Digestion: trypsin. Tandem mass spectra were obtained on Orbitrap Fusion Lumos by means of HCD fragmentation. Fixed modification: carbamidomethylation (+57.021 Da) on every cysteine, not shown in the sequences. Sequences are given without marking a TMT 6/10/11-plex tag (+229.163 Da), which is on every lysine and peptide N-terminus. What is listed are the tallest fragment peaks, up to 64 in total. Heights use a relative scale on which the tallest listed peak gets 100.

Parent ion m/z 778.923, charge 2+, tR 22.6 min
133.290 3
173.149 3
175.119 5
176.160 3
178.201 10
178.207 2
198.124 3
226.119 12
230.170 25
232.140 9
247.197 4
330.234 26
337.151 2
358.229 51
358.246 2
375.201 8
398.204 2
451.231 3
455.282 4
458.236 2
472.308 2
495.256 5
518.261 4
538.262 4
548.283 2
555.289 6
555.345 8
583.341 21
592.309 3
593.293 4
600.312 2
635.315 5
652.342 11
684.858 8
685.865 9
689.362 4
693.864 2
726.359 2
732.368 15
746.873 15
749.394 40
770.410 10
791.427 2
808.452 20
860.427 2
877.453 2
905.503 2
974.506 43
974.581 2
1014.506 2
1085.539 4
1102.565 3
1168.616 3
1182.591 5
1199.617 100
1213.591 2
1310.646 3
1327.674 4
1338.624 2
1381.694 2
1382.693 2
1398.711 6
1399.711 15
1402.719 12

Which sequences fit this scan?
QPQPQPPPPEGR
Probability correct: 99%

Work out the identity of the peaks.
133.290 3 none
173.149 3 none
175.119 5 y1
176.160 3 none
178.201 10 none
178.207 2 none
198.124 3 int. PQ-CO
226.119 12 int. PQ
230.170 25 intact tag
232.140 9 y2
247.197 4 none
330.234 26 a1
337.151 2 none
358.229 51 b1
358.246 2 none
375.201 8 y7 2+
398.204 2 none
451.231 3 int. PQPQ
455.282 4 b2
458.236 2 y4
472.308 2 none
495.256 5 none
518.261 4 int. PPPPE
538.262 4 y5-NH3
548.283 2 int. PQPQP
555.289 6 y5
555.345 8 a3
583.341 21 b3
592.309 3 none
593.293 4 none
600.312 2 y11 2+
635.315 5 y6-NH3
652.342 11 y6
684.858 8 none
685.865 9 none
689.362 4 none
693.864 2 none
726.359 2 none
732.368 15 y7-NH3
746.873 15 none
749.394 40 y7
770.410 10 prec-NH3 2+
791.427 2 b5-NH3
808.452 20 b5
860.427 2 y8-NH3
877.453 2 y8
905.503 2 b6
974.506 43 y9
974.581 2 none
1014.506 2 none
1085.539 4 y10-NH3
1102.565 3 y10
1168.616 3 none
1182.591 5 y11-NH3
1199.617 100 y11
1213.591 2 none
1310.646 3 none
1327.674 4 none
1338.624 2 none
1381.694 2 none
1382.693 2 none
1398.711 6 none
1399.711 15 none
1402.719 12 none

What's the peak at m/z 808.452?
m/z 808.452 is identified as b5, representing the first 5 residues (QPQPQ), charge 1+.

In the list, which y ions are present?
y1, y2, y4, y5, y6, y7, y8, y9, y10 and y11.

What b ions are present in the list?
b1, b2, b3, b5 and b6.